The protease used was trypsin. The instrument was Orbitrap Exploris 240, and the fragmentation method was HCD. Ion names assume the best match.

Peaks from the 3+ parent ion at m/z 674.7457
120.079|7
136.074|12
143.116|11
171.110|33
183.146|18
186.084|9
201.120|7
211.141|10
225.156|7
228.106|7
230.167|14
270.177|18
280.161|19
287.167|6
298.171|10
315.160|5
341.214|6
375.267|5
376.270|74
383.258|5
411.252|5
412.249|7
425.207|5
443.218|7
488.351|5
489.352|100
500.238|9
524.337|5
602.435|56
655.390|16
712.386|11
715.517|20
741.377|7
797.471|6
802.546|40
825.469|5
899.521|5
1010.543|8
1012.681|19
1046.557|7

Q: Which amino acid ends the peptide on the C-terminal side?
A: Residue: lysine (K).

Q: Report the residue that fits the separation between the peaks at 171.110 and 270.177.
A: Gap of 99.067 observed, consistent with residue mass 99.068 for valine (V).

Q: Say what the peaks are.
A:
y1 376.27
y2 489.35
y3 602.44
y4 715.52
y5 802.55
y7 1012.68
b2 171.11
b3 270.18
b4 383.26
b9 712.39
b10 825.47
b12 1010.54
a2 143.12
a10 797.47
internal-PL-CO 183.15
internal-GQ 186.08
internal-LS 201.12
internal-PL 211.14
internal-PLS-H2O 280.16
internal-PLS 298.17
internal-SGGI 315.16
internal-AVLG 341.21
internal-PLSL 411.25
internal-PLSLL 524.34
whole tag 230.17

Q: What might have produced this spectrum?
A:
  VAVLGASGGIGQPLSLLLK[+229.1629] | 99%

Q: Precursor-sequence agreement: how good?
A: Computed m/z 674.7557, giving -14.8 ppm error.

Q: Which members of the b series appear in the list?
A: b2, b3, b4, b9, b10 and b12.